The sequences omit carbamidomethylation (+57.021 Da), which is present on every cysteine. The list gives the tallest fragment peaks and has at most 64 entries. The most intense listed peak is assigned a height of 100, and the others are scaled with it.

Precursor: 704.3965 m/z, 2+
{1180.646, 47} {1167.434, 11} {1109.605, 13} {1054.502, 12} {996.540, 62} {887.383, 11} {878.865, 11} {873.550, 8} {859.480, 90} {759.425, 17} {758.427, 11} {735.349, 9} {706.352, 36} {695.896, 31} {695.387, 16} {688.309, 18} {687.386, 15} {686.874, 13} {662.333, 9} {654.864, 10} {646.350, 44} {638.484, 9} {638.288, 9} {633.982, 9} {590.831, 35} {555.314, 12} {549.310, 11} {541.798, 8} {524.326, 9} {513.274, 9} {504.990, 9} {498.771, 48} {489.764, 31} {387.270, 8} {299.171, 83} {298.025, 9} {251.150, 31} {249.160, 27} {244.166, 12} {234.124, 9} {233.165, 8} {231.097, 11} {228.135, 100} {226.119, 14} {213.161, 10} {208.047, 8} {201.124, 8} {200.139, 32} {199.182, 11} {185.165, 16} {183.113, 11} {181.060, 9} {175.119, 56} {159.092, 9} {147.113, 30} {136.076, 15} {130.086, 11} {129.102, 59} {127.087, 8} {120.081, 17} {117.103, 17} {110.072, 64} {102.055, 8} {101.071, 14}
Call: VQALHTAYHVLR - 99%
Matched intensity: 64%
Cleavages seen: 10 of 11
Taxon: Homo sapiens
Order not shown by the fragments: V10-L11
Fragment matches:
228.14	b2
859.48	y7
299.17	b3
110.07	immonium H
996.54	y8
175.12	y1
498.77	y8++
1180.65	y10
646.35	y11-NH3++
590.83	y10++
200.14	a2
489.76	y8-H2O++
695.90	precursor-NH3++
251.15	int. LH
185.17	int. VL-CO
695.39	precursor-H2O++
687.39	y5
136.08	immonium Y
101.07	immonium Q
1109.61	y9
555.31	y9++
549.31	b5
758.43	y6
213.16	int. VL
654.86	y11++
524.33	y4
387.27	y3

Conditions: Source species: Homo sapiens. Recorded for this sample: material: cell line; strain: TOV112DR. The peptides come from proteins digested with trypsin. The fragments were produced by HCD.